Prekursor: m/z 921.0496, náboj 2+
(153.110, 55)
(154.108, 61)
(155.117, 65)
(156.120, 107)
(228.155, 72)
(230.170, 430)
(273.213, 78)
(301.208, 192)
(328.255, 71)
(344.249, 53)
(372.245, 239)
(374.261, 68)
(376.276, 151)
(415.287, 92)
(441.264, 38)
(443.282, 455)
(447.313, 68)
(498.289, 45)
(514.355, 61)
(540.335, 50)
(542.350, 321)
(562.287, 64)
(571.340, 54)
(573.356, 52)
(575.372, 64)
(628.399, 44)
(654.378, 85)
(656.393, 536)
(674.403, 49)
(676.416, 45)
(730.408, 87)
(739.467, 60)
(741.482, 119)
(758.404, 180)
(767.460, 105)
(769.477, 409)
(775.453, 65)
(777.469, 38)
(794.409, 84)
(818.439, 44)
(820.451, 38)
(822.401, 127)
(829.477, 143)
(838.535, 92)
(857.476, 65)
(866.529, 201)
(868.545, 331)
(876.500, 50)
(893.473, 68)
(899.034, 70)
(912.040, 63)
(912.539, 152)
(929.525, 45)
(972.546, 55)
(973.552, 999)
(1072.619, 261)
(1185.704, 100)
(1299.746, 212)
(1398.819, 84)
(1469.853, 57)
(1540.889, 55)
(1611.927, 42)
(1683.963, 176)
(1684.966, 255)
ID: ARAAAVNIVPTTTGAAK(tmt) (prob. 0.90)
Mods: a TMT 6/10/11-plex tag on K17
Chemical formula: C77[13C]4H142N23[15N]O24
Calculated monoisotopic mass: 1840.0733 Da
Error: +6.1 ppm
Observed mass: 1840.085 Da
Residues the ladder does not order: A1-R2, P10-T11, G14-A15
Peak identities: b2 (228.155), intact tag (230.170), y1 (376.276), b5 (441.264), y2 (447.313), b6 (540.335), y4 (575.372), b7 (654.378), y5 (676.416), a8 (739.467), b8 (767.460), y6 (777.469), a9 (838.535), b9 (866.529), y16-H2O++ (876.500), prec-H2O++ (912.040), prec-NH3++ (912.539)

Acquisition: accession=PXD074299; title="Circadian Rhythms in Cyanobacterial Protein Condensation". Sample organism: Synechococcus elongatus PCC 7942 = FACHB-805. The study asks how the circadian clock controls glycogen metabolism in the cyanobacterium Synechococcus elongatus PCC 7942, focusing on rhythmic condensation of glycogen synthase GlgA. Cells collected at dawn and dusk were separated into insoluble pellet and soluble supernatant fractions, and their proteomes were compared by TMT-labelled quantitative proteomics. Conditions of this sample: strain: PCC 7942; time: dusk; extract: insoluble pellet fraction. Digestion: trypsin. Instrument: Orbitrap Fusion Lumos (fragmentation by HCD).